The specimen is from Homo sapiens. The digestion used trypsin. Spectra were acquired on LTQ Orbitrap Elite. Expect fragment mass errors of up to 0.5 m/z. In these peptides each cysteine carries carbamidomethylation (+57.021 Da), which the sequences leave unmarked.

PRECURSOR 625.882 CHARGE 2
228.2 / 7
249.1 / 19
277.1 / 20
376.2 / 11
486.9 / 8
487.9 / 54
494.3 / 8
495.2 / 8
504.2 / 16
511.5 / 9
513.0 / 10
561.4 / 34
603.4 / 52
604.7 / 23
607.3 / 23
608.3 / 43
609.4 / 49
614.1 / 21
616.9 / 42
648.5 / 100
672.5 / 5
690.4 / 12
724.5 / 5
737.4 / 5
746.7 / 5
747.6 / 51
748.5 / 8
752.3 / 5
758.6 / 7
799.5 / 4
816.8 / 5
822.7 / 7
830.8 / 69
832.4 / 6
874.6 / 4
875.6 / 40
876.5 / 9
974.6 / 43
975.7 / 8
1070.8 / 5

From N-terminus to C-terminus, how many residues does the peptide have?
11 amino acid residues.

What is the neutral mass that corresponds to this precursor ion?
1249.749 Da, obtained as 2 × (m/z − 1.00728).

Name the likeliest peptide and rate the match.
YIVQVSPLGIR(+6)
Est. probability: 99%

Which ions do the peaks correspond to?
249.1 -> a2, 277.1 -> b2, 376.2 -> b3, 487.9 -> y9²⁺, 504.2 -> b4, 561.4 -> y5, 603.4 -> b5, 616.9 -> prec-H2O²⁺, 648.5 -> y6, 672.5 -> b6-H2O, 690.4 -> b6, 747.6 -> y7, 748.5 -> y7 13C, 875.6 -> y8, 876.5 -> y8 13C, 974.6 -> y9, 975.7 -> y9 13C

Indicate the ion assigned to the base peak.
The ion observed at m/z 648.5 is y6. It represents the last 6 residues (SPLGIR), charge 1+.

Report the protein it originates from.
Cleavage and polyadenylation specificity factor subunit 1 (CPSF1, Q10570), residues 617 to 627.

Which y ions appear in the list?
y5, y6, y7, y8 and y9.

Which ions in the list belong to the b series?
b2, b3, b4, b5 and b6.